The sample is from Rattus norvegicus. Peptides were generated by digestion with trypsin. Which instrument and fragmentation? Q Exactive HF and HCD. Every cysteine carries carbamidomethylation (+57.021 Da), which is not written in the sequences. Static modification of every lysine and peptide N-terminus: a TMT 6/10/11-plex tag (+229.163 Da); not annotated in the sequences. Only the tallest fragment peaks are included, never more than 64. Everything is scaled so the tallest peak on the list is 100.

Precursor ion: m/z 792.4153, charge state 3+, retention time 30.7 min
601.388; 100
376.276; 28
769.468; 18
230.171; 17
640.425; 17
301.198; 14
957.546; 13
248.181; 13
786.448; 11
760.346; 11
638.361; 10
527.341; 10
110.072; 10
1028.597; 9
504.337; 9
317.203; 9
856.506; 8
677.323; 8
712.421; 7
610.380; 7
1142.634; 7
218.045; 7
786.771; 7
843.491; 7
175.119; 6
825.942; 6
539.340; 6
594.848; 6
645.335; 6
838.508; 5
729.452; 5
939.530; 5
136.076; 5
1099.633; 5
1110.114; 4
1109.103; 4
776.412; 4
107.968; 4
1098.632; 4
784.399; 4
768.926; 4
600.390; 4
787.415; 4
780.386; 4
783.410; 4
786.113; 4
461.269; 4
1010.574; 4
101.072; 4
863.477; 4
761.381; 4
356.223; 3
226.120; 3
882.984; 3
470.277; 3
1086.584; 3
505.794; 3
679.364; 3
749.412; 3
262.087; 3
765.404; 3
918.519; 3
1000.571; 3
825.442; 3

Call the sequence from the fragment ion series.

The neutral mass is 2374.224 Da for the 3+ precursor at m/z 792.4153.

y series, C-terminal end first, starting from the mass of water plus a proton (19.018):
y1 376.276: +357.258 = K(+229.16)
y2 504.337: +128.061 = Q
y3 601.388: +97.051 = P
y4 729.452: +128.064 = Q
y5 843.491: +114.039 = N
y7 1086.584: +243.093 = a gap that fits D + Q, or E + N, or G + W (order open)
Mass difference, last y ion to MH+: 1288.65 = an unread stretch

Beginning at a proton (1.007), read the b ions from the N-terminus:
b1 317.203: +316.196 = S with the terminal +229.16
b3 527.341: +210.138 = a gap that fits L/I + P (order open)
b4 640.425: +113.084 = L/I
b5 769.468: +129.043 = E
b6 856.506: +87.038 = S
b7 957.546: +101.040 = T
b8 1028.597: +71.051 = A
b9 1142.634: +114.037 = N

b 1142.634 plus y 1086.584 differs from the neutral mass plus two protons by 147.02 = M(+15.99)

These steps get as far as S{210.138}LESTANM(ox){243.093}NQPQK, leaving the gaps open. L is written for L/I.

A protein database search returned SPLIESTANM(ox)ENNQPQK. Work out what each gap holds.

- PL: calculated 210.137, observed 210.138
- EN: calculated 243.086, observed 243.093
Total: 2374.220 Da calculated, 2374.224 Da from the precursor.

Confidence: very strong
Ion assignments: 601.388 [y_3], 376.276 [y_1], 769.468 [b_5], 230.171 [cleaved tag], 640.425 [b_4], 301.198 [y_3^2], 957.546 [b_7], 527.341 [b_3], 1028.597 [b_8], 504.337 [y_2], 317.203 [b_1], 856.506 [b_6], 712.421 [y_4-NH3], 1142.634 [b_9], 843.491 [y_5], 729.452 [y_4], 939.530 [b_7-H2O], 1010.574 [b_8-H2O], 101.072 [imm. Q], 226.120 [internal-QP], 1086.584 [y_7], 262.087 [internal-NM(ox)]